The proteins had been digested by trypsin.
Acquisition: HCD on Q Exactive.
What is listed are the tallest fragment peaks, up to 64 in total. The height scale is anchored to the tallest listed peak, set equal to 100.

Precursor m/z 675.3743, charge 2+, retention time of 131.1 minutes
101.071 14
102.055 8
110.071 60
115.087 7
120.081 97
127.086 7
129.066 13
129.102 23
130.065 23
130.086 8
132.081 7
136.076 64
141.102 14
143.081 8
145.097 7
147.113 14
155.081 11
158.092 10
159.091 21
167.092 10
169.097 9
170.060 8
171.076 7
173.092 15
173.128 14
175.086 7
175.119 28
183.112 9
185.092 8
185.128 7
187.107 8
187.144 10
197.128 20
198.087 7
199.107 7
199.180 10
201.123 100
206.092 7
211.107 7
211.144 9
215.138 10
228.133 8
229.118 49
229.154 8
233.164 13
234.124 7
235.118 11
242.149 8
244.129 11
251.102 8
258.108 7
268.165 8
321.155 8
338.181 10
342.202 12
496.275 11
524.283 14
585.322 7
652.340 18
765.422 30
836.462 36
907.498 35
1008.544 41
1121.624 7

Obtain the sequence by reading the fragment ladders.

A neutral mass of 1348.734 Da follows from the precursor at m/z 675.3743 with charge 2+.

Beginning at water plus a proton (19.018), read the y ions from the C-terminus:
y1 175.119: +156.101 = R
y2 338.181: +163.062 = Y
y4 524.283: +186.102 = a mass that would fit S + V
y5 652.340: +128.057 = Q
y6 765.422: +113.082 = L/I
y7 836.462: +71.040 = A
y8 907.498: +71.036 = A
y9 1008.544: +101.046 = T
y10 1121.624: +113.080 = L/I
Delta (MH+ - last y): 228.12 = a mass that would fit D + L/I, or E + V

b series read N-terminus first; origin at a proton (1.007):
b2 229.118: +228.111 = a mass that would fit D + L/I, or E + V, or M + P
b3 342.202: +113.084 = L/I
b ion 585.322: +243.120 = a mass that would fit D + K, or G + W, or R + S

Putting the steps together: [228.111 Da]LTAALQ[186.102 Da]YR. This is not a full sequence. Read L as L or I.

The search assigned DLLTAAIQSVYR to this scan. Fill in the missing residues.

Gap 228.111 -> DL (228.111)
Gap 186.102 -> SV (186.100)
Peptide mass: 1348.735 Da (calculated).

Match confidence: 99%
Fragment assignments: 101.071 Q immonium, 115.087 int AA-CO, 136.076 Y immonium, 143.081 int AA, 145.097 int TA-CO, 155.081 int TA-H2O, 158.092 y(1)-NH3, 169.097 int SV-H2O, 173.092 int TA, 175.119 y(1), 185.128 int AI, 187.107 int SV, 187.144 int LT-CO, 197.128 int LT-H2O, 201.123 a(2), 211.107 b(2)-H2O, 215.138 int LT, 229.118 b(2), 242.149 int IQ, 244.129 int TAA, 321.155 y(2)-NH3, 338.181 y(2), 342.202 b(3), 496.275 b(5)-H2O, 524.283 y(4), 585.322 b(6), 652.340 y(5), 765.422 y(6), 836.462 y(7), 907.498 y(8), 1008.544 y(9), 1121.624 y(10)